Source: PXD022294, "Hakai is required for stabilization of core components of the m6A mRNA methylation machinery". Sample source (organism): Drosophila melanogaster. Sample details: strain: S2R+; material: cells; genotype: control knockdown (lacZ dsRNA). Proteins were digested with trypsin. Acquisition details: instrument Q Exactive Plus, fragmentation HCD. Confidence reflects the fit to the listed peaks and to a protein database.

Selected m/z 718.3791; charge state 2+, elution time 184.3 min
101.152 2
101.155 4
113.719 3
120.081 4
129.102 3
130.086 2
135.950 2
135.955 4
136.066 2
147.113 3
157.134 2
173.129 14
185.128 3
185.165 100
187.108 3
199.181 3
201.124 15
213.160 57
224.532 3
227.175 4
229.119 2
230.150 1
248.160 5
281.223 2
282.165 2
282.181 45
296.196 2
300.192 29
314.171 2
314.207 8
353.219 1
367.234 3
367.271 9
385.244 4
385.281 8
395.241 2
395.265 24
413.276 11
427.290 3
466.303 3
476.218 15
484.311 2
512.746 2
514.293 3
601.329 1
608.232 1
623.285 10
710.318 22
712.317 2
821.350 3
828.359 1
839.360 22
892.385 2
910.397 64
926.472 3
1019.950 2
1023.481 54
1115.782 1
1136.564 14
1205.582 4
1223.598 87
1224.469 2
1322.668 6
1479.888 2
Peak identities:
147.11: y1 +K
248.16: y2 +T
476.22: y3 +C(nem)
623.29: y4 +F
710.32: y5 +S
839.36: y6 +E
910.40: y7 +A
1023.48: y8 +I
1136.56: y9 +I
1223.60: y10 +S
1322.67: y11 +V
213.16: b2 +IV
300.19: b3 +S
413.28: b4 +I
129.10: y1-H2O
130.09: y1-NH3
230.15: y2-H2O
821.35: y6-H2O
892.39: y7-H2O
1205.58: y10-H2O
282.18: b3-H2O
395.27: b4-H2O
185.17: a2
385.28: a4
157.13: internal-IA-CO
173.13: internal-SI-CO
185.13: internal-IA
187.11: internal-VS
199.18: internal-II-CO
201.12: internal-SI
227.18: internal-II
296.20: internal-SII-H2O
314.17: internal-IAE
314.21: internal-SII
385.24: internal-SIIA
120.08: F immonium
Candidates:
* IVSIIAESFC(nem)TK, near certain, 99%
PTMs: N-ethylmaleimide on C10 | Monoisotopic mass: 1434.7429 Da | Precursor mass error: +0.6 ppm | Explained intensity: 90% | Bonds covered: 11 of 11 | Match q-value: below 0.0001 | Source protein: FI07923p (Karybeta3, Q9VN44)